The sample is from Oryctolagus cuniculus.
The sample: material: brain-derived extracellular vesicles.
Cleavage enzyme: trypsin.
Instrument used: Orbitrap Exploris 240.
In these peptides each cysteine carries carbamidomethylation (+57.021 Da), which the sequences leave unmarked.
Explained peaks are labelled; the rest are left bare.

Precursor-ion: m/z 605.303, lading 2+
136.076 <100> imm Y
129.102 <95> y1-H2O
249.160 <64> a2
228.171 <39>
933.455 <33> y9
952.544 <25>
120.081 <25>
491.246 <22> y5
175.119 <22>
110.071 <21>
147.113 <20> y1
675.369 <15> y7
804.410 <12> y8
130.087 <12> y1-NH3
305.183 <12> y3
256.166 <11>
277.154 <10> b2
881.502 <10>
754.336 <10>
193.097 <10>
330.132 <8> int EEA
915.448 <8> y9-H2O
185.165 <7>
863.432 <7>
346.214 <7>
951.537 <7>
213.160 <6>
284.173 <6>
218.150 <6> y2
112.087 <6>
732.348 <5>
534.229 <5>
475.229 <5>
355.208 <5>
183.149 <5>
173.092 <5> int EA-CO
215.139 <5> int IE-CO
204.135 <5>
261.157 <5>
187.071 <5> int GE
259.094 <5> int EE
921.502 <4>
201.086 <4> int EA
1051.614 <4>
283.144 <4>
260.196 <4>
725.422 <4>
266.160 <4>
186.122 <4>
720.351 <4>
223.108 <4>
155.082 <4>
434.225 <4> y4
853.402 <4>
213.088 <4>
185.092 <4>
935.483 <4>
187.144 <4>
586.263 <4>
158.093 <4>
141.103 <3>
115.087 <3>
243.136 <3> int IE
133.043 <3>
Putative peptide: YIEEAIGESAK 99%
Modified residues: none
Chemical formula: C53H84N12O20
Calculated mass: 1208.5925 Da
Explained intensity: 57%
Bonds covered: 8 of 10
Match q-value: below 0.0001
Species: Oryctolagus cuniculus